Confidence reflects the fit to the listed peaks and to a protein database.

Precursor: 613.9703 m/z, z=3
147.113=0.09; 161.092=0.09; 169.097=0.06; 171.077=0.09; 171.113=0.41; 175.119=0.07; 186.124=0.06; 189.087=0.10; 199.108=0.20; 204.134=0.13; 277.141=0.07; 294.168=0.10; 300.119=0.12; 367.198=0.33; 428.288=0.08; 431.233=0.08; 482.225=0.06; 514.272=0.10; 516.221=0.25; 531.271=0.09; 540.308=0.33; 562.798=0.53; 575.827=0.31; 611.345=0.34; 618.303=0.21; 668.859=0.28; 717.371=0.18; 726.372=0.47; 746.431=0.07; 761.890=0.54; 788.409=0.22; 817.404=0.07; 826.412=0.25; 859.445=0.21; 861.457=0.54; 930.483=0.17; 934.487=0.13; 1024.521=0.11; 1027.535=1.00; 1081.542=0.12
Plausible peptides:
1. TSEADDAAGAAAAAARPAPR [high, 90%]
Modifications: none | Elemental formula: C74H122N26O29 | Intensity explained: 37% | Bonds covered: 8 of 19 | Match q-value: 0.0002 | Organism: Homo sapiens | Neutral mass: 1838.889 Da | Order not fixed by the main ion series: T1-S2, G9-P19
Ions assigned: 161.092 a2+, 171.077 b2-H2O+, 175.119 y1+, 189.087 b2+, 300.119 b3-H2O+, 540.308 y12++, 575.827 y13++, 611.345 y14++, 668.859 y15++, 717.371 y16-H2O++, 726.372 y16++, 761.890 y17++, 817.404 y18-H2O++, 826.412 y18++

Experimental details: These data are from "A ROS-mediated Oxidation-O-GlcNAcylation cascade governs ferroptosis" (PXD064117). The sample was taken from Homo sapiens. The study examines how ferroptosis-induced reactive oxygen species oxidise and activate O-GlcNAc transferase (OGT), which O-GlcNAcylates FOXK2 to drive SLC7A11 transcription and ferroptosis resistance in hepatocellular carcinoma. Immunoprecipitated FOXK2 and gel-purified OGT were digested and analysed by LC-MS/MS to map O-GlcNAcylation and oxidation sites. The sample: material: gel band of OGT protein; extract: SDS-PAGE in-gel trypsin digest. Peptides were generated by digestion with trypsin. Instrument and fragmentation method: Orbitrap Fusion Lumos, HCD.